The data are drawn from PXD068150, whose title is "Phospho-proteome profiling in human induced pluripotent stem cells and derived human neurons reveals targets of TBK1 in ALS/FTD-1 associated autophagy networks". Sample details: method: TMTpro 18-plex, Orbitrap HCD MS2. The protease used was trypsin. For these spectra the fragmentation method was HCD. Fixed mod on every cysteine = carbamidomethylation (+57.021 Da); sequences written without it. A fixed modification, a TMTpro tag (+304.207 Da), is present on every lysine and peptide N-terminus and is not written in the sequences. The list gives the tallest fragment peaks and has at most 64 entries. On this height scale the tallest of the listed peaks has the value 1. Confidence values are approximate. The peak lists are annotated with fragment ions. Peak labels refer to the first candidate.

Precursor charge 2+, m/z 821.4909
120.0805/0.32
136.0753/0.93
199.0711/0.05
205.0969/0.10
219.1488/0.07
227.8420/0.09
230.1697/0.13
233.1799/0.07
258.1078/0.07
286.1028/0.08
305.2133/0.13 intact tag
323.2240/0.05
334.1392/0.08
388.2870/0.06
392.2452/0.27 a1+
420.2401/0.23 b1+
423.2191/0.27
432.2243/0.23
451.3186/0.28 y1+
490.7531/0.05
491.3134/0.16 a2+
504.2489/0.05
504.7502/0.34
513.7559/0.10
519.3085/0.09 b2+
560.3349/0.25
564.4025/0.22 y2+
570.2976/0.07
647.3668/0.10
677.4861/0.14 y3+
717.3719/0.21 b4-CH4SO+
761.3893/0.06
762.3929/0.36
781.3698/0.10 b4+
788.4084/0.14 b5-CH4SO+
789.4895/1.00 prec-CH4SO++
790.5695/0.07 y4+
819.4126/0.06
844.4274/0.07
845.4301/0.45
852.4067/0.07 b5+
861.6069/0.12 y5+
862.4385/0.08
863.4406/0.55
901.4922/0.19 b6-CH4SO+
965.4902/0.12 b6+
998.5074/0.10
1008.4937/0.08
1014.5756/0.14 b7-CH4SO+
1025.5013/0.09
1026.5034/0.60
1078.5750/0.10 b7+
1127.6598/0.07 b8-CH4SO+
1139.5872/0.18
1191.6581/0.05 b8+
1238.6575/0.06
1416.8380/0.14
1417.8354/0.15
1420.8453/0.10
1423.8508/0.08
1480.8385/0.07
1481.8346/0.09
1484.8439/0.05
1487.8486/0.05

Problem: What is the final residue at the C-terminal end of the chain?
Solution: The residue is lysine (K).

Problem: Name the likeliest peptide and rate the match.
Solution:
* DVM(ox)DALILK (0.99)

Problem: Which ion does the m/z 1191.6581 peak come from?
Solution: It is b8+ at m/z 1191.6581: the first 8 residues (DVMDALIL), charge 1+.

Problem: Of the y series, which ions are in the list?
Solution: y1, y2, y3, y4 and y5.